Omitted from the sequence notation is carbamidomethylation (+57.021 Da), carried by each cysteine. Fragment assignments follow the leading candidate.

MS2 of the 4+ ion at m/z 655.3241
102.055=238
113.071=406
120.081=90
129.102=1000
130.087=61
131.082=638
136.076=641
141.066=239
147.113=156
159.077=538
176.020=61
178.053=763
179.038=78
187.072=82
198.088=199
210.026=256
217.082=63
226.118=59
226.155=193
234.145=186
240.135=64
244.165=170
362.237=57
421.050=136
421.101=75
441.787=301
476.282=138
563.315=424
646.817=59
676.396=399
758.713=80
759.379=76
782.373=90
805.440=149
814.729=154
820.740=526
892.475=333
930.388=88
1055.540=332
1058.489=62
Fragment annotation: 102.055 is immonium E, 120.081 is immonium F, 129.102 is y1-H2O, 130.087 is y1-NH3, 131.082 is a2, 136.076 is immonium Y, 141.066 is b2-H2O, 147.113 is y1, 159.077 is b2, 187.072 is GE internal, 198.088 is b3-H2O, 217.082 is ES internal, 234.145 is y2, 362.237 is y3, 476.282 is y4, 563.315 is y5, 676.396 is y6, 758.713 is y20+++, 782.373 is b15++, 805.440 is y7, 820.740 is y22+++, 892.475 is y8, 1055.540 is y9
Match: GTGEESREGGQKSFLYSELSNKSK
Est. probability: 90%
Competing matches: n/a
PTMs: none
Molecular formula: C110H176N32O42
Theoretical neutral mass: 2617.2620 Da
Precursor mass error: +2.0 ppm
Backbone bonds with an ion: 11 of 23
Source protein: A-kinase anchor protein 4 (AKAP4, Q5JQC9)
Position in protein: 288-311
Order taken from the database: G1-T2, G3-E4, E5-L15

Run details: Sampled organism(s): Homo sapiens. Experimental condition: material: ejaculated spermatozoa. The proteins were cleaved with trypsin. Ion dissociation was performed by HCD.